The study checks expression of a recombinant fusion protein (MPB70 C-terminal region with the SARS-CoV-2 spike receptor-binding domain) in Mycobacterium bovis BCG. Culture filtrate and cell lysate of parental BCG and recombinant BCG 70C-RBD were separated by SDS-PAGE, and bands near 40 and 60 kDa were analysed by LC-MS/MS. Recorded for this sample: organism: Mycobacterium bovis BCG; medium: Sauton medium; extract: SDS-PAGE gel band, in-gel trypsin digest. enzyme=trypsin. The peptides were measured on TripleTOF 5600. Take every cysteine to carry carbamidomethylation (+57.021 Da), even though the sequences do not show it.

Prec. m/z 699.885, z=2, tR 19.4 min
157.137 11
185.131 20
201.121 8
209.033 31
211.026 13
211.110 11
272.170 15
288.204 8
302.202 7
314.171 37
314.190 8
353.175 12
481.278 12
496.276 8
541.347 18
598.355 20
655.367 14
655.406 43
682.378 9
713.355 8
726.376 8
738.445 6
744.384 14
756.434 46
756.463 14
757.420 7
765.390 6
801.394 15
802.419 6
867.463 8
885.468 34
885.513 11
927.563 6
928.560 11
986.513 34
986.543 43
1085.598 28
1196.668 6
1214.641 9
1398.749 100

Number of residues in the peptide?
14 residues.

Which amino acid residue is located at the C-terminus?
Arginine, symbol R.

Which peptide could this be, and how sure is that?
AIEVTETGGPGVLR (high)

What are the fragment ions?
mz,ion
185.131,b2
288.204,y2
314.171,b3
496.276,b5-H2O
541.347,y5
655.367,y13-H2O++
726.376,b7-H2O
744.384,b7
756.434,y8
801.394,b8
867.463,y9-H2O
885.468,y9
986.513,y10
1085.598,y11
1214.641,y12

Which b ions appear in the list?
b2, b3, b7 and b8.

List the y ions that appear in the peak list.
y2, y5, y8, y9, y10, y11 and y12.